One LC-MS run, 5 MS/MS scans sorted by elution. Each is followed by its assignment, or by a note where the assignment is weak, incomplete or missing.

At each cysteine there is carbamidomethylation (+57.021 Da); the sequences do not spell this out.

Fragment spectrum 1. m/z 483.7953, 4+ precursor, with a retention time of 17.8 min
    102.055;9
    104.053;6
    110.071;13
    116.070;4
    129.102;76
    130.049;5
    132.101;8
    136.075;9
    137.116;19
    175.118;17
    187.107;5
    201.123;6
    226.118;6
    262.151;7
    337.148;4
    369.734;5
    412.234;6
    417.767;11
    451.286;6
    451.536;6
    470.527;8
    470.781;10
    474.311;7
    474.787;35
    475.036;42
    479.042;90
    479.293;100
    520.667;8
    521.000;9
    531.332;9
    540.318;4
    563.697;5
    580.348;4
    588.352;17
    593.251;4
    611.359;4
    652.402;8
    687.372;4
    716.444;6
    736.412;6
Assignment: ENKKKKNNIKLYVRR selected as M+1 0.85
Peak annotations:
    102.055;9 a1
    104.053;6 ?
    110.071;13 ?
    116.070;4 ?
    129.102;76 ?
    130.049;5 ?
    132.101;8 ?
    136.075;9 immonium Y
    137.116;19 ?
    175.118;17 y1
    187.107;5 ?
    201.123;6 ?
    226.118;6 ?
    262.151;7 ?
    337.148;4 ?
    369.734;5 b6-H2O++
    412.234;6 ?
    417.767;11 y6++
    451.286;6 y14++++
    451.536;6 y14++++ isotope
    470.527;8 ?
    470.781;10 ?
    474.311;7 y7++
    474.787;35 ?
    475.036;42 ?
    479.042;90 precursor-H2O++++
    479.293;100 precursor-NH3++++
    520.667;8 y12+++
    521.000;9 y12+++ isotope
    531.332;9 y8++
    540.318;4 b9-H2O++
    563.697;5 ?
    580.348;4 ?
    588.352;17 y9++
    593.251;4 ?
    611.359;4 b5-NH3
    652.402;8 y10++
    687.372;4 ?
    716.444;6 y11++
    736.412;6 ?

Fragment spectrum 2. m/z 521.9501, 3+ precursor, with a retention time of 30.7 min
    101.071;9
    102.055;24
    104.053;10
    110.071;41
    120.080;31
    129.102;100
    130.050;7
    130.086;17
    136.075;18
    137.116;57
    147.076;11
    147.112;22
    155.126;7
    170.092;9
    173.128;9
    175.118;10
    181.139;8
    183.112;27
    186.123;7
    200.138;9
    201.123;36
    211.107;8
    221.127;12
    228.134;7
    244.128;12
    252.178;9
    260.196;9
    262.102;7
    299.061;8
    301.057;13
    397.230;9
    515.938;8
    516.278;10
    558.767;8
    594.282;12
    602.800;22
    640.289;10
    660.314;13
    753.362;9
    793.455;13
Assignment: EVEGKDLPEHAVLK 0.60
Peak annotations:
    101.071;9 ?
    102.055;24 a1
    104.053;10 ?
    110.071;41 immonium H
    120.080;31 ?
    129.102;100 y1-H2O
    130.050;7 ?
    130.086;17 y1-NH3
    136.075;18 ?
    137.116;57 ?
    147.076;11 ?
    147.112;22 y1
    155.126;7 ?
    170.092;9 ?
    173.128;9 ?
    175.118;10 ?
    181.139;8 ?
    183.112;27 ?
    186.123;7 ?
    200.138;9 ?
    201.123;36 a2
    211.107;8 b2-H2O
    221.127;12 ?
    228.134;7 ?
    244.128;12 ?
    252.178;9 ?
    260.196;9 y2
    262.102;7 ?
    299.061;8 ?
    301.057;13 ?
    397.230;9 y7++
    515.938;8 precursor-H2O+++
    516.278;10 precursor-NH3+++
    558.767;8 b10-H2O++
    594.282;12 b11-H2O++
    602.800;22 ?
    640.289;10 b6-H2O
    660.314;13 ?
    753.362;9 ?
    793.455;13 y7

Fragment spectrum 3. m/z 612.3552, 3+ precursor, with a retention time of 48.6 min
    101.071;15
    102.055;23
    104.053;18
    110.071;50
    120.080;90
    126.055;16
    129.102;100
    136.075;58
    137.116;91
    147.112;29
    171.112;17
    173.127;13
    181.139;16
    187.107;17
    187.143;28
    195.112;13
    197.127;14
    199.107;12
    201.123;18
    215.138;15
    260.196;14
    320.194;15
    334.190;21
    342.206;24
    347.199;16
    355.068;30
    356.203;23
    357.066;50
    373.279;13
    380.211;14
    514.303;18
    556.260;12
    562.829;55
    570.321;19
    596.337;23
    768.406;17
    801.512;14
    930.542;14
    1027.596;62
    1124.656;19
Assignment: LGKDVTPPPETEVVLIK 0.99
Peak annotations:
    101.071;15 ?
    102.055;23 immonium E
    104.053;18 ?
    110.071;50 ?
    120.080;90 ?
    126.055;16 ?
    129.102;100 y1-H2O
    136.075;58 ?
    137.116;91 ?
    147.112;29 y1
    171.112;17 b2
    173.127;13 ?
    181.139;16 ?
    187.107;17 ?
    187.143;28 y3++
    195.112;13 ?
    197.127;14 ?
    199.107;12 b4-NH3++
    201.123;18 ?
    215.138;15 ?
    260.196;14 y2
    320.194;15 ?
    334.190;21 ?
    342.206;24 ?
    347.199;16 b7-H2O++
    355.068;30 ?
    356.203;23 b7++
    357.066;50 ?
    373.279;13 y3
    380.211;14 ?
    514.303;18 y9++
    556.260;12 int(PETEV)
    562.829;55 y10++
    570.321;19 ?
    596.337;23 b6-H2O
    768.406;17 ?
    801.512;14 y7
    930.542;14 y8
    1027.596;62 y9
    1124.656;19 y10

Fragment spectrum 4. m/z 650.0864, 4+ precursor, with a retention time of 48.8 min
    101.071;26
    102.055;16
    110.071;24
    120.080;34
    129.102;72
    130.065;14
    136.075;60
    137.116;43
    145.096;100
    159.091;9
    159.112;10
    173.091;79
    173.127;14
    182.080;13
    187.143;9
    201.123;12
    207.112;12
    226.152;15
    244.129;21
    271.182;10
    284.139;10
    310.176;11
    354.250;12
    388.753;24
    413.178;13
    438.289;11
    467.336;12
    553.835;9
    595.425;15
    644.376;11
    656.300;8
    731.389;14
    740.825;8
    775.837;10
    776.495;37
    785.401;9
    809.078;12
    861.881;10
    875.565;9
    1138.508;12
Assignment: TAAYGHFGRDSFPWEVPKKLKY 0.90
Peak annotations:
    101.071;26 ?
    102.055;16 immonium E
    110.071;24 immonium H
    120.080;34 immonium F
    129.102;72 ?
    130.065;14 ?
    136.075;60 immonium Y
    137.116;43 ?
    145.096;100 a2
    159.091;9 immonium W
    159.112;10 ?
    173.091;79 b2
    173.127;14 ?
    182.080;13 y1
    187.143;9 ?
    201.123;12 ?
    207.112;12 ?
    226.152;15 int(PK)
    244.129;21 b3
    271.182;10 ?
    284.139;10 int(PW)
    310.176;11 y2
    354.250;12 int(PKK)
    388.753;24 y6++
    413.178;13 int(PWE)
    438.289;11 y7++
    467.336;12 ?
    553.835;9 ?
    595.425;15 int(PKKLK)
    644.376;11 y10++
    656.300;8 ?
    731.389;14 ?
    740.825;8 ?
    775.837;10 ?
    776.495;37 y6
    785.401;9 y19+++
    809.078;12 y20+++
    861.881;10 b15++
    875.565;9 y7
    1138.508;12 ?

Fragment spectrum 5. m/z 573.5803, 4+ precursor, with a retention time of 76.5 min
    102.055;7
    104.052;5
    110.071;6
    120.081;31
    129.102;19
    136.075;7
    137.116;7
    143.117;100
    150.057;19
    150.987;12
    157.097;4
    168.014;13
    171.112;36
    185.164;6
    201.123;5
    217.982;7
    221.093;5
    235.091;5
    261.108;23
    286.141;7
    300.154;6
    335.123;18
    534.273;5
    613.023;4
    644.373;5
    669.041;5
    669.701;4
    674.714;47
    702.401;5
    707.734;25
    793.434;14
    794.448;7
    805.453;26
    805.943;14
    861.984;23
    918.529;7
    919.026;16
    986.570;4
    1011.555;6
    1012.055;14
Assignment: GLVGEIIKRFEQKGFRLVAM 0.90
Peak annotations:
    102.055;7 immonium E
    104.052;5 immonium M
    110.071;6 ?
    120.081;31 immonium F
    129.102;19 int(VG-CO)
    136.075;7 ?
    137.116;7 ?
    143.117;100 a2
    150.057;19 y1
    150.987;12 ?
    157.097;4 int(VG)
    168.014;13 ?
    171.112;36 b2
    185.164;6 ?
    201.123;5 ?
    217.982;7 ?
    221.093;5 y2
    235.091;5 ?
    261.108;23 ?
    286.141;7 ?
    300.154;6 int(GEI)
    335.123;18 ?
    534.273;5 ?
    613.023;4 ?
    644.373;5 ?
    669.041;5 ?
    669.701;4 ?
    674.714;47 y17+++
    702.401;5 ?
    707.734;25 y18+++
    793.434;14 y7
    794.448;7 ?
    805.453;26 y13++
    805.943;14 ?
    861.984;23 y14++
    918.529;7 y15++
    919.026;16 ?
    986.570;4 b17++
    1011.555;6 y17++
    1012.055;14 y17++ isotope

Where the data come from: The sample material stems from Homo sapiens. Sample details: material: cell lysate; method: SILAC, Q Exactive; silac pair: MCF-10A vs MCF-7. The technique used to fragment the peptides was HCD.